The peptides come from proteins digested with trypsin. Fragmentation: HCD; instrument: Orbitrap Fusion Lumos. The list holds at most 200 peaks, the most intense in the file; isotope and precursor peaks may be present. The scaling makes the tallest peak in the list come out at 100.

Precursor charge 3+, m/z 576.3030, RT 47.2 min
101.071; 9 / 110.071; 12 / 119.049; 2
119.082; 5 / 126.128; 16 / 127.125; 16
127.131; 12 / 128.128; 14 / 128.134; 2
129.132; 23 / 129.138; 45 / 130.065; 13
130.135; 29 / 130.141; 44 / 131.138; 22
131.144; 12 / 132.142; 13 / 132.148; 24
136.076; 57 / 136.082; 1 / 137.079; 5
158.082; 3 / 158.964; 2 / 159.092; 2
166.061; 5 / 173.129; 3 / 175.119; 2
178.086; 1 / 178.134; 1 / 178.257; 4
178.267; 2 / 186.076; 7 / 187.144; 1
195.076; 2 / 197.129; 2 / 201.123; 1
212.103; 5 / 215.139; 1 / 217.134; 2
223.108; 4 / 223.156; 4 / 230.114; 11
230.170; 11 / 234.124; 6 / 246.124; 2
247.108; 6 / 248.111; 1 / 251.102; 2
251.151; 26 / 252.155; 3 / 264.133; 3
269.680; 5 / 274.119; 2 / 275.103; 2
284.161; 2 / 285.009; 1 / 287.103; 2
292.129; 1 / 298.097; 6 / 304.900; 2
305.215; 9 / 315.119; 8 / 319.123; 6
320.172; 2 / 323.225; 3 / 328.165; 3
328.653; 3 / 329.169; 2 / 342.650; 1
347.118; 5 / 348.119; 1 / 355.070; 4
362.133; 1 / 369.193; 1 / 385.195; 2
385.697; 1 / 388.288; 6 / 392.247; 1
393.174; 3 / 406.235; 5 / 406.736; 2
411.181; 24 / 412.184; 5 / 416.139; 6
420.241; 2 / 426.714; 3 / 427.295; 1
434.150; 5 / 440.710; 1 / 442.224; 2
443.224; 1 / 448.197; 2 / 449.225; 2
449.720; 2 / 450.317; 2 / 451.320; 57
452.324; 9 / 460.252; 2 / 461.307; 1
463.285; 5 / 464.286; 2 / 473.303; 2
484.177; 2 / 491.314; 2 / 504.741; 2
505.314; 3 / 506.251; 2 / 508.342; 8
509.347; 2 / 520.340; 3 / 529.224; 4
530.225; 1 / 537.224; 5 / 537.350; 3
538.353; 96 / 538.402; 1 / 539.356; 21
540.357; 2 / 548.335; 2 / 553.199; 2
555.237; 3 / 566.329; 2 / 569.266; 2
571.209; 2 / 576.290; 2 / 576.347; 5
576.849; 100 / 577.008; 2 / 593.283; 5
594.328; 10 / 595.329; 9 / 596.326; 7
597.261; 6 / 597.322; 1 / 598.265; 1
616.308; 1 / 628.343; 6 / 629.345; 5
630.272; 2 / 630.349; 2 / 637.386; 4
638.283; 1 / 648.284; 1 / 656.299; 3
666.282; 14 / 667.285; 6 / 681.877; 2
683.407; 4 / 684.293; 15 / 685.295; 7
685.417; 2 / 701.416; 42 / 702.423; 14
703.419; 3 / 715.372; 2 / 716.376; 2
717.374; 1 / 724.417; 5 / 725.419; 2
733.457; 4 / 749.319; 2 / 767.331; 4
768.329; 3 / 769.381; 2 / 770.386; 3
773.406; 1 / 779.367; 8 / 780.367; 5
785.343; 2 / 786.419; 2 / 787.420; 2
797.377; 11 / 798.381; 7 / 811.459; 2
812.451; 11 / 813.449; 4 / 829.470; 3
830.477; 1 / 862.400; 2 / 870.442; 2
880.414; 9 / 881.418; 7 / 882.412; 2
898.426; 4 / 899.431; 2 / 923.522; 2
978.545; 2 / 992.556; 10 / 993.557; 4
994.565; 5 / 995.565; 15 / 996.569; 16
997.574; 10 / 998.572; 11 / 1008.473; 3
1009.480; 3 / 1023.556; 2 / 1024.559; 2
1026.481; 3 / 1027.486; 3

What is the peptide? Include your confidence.
LHC(cam)WSLTQYSK(tmtpro)
P(correct): 99%

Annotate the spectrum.
451.320 -> y1+; 538.353 -> y2+; 269.680 -> y2++; 701.416 -> y3+; 829.470 -> y4+; 251.151 -> b2+; 411.181 -> b3+; 597.261 -> b4+; 684.293 -> b5+; 342.650 -> b5++; 797.377 -> b6+; 898.426 -> b7+; 449.720 -> b7++; 1026.481 -> b8+; 520.340 -> y2-H2O+; 683.407 -> y3-H2O+; 811.459 -> y4-H2O+; 812.451 -> y4-NH3+; 406.235 -> y4-H2O++; 393.174 -> b3-H2O+; 666.282 -> b5-H2O+; 779.367 -> b6-H2O+; 880.414 -> b7-H2O+; 440.710 -> b7-H2O++; 1008.473 -> b8-H2O+; 504.741 -> b8-H2O++; 223.156 -> a2+; 569.266 -> a4+; 656.299 -> a5+; 769.381 -> a6+; 173.129 -> int(SL-CO); 187.144 -> int(LT-CO); 197.129 -> int(LT-H2O); 201.123 -> int(SL); 212.103 -> int(TQ-H2O); 215.139 -> int(LT); 223.108 -> int(YS-CO); 230.114 -> int(TQ); 246.124 -> int(WS-CO); 251.102 -> int(YS); 264.133 -> int(QY-CO); 274.119 -> int(WS); 292.129 -> int(QY); 298.097 -> int(HC(cam)); 319.123 -> int(C(cam)W-CO); 347.118 -> int(C(cam)W); 416.139 -> int(C(cam)WS-H2O); 434.150 -> int(C(cam)WS); 484.177 -> int(HC(cam)W); 571.209 -> int(HC(cam)WS); 101.071 -> Q immonium; 110.071 -> H immonium; 136.076 -> Y immonium; 159.092 -> W immonium; 305.215 -> cleaved tag; 126.128 -> tag reporter; 127.125 -> tag reporter; 127.131 -> tag reporter; 128.128 -> tag reporter; 128.134 -> tag reporter; 129.132 -> tag reporter; 129.138 -> tag reporter; 130.135 -> tag reporter; 130.141 -> tag reporter; 131.138 -> tag reporter; 131.144 -> tag reporter; 132.142 -> tag reporter; 132.148 -> tag reporter; 137.079 -> Y immonium iso1; 252.155 -> b2+ iso1; 348.119 -> int(C(cam)W) iso1; 406.736 -> y4-H2O++ iso1; 412.184 -> b3+ iso1; 452.324 -> y1+ iso1; 539.356 -> y2+ iso1; 540.357 -> y2+ iso2; 598.265 -> b4+ iso1; 667.285 -> b5-H2O+ iso1; 685.295 -> b5+ iso1; 702.423 -> y3+ iso1; 780.367 -> b6-H2O+ iso1; 798.381 -> b6+ iso1; 813.449 -> y4-NH3+ iso1; 830.477 -> y4+ iso1; 881.418 -> b7-H2O+ iso1; 899.431 -> b7+ iso1; 1009.480 -> b8-H2O+ iso1; 1027.486 -> b8+ iso1

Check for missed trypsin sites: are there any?
Zero missed sites.

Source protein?
Glycogenin-1 (Gyg1, Q9R062), residues 87 to 97.

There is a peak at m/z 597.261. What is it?
The ion observed at m/z 597.261 is b4+. It represents the first 4 residues (LHCW), charge 1+.

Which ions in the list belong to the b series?
b2, b3, b4, b5, b6, b7 and b8.